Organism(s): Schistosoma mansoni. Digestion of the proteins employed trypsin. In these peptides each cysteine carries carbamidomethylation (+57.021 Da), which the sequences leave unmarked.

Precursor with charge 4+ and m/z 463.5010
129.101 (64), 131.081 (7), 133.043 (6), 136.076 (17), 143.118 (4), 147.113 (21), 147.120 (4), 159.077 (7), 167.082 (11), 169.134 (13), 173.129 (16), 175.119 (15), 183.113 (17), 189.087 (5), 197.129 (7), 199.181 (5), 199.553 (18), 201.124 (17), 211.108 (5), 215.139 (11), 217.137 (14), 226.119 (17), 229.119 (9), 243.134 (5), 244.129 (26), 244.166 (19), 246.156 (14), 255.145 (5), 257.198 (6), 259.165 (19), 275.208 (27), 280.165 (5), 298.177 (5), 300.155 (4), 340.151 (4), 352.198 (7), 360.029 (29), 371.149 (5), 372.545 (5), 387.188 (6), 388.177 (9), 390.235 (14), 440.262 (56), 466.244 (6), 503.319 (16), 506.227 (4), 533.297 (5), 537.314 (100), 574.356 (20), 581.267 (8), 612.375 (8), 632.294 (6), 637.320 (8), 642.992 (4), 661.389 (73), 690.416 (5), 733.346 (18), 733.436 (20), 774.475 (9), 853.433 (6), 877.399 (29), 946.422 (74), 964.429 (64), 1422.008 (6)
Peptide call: CARPFTSGSILSALDKK [high, 99%]
Formula: C80H135N23O25S | Bond coverage: 12 of 16 | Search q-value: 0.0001 | Source protein: Putative four and A half lim domains (A0A3Q0KCF3) | Taxon: Schistosoma mansoni | Observed mass: 1849.975 Da | Order taken from the database: C1-R3, P4-F5, S7-G8
Fragment assignments:
mz,ion
147.11,y1 +K
275.21,y2 +K
390.24,y3 +D
503.32,y4 +L
574.36,y5 +A
661.39,y6 +S
774.48,y7 +L
388.18,b3 +CAR
632.29,b5 +PF
733.35,b6 +T
877.40,b8 +SG
964.43,b9 +S
129.10,y1-H2O
257.20,y2-H2O
371.15,b3-NH3
946.42,b9-H2O
133.04,a1
300.16,internal ALD
387.19,internal SALD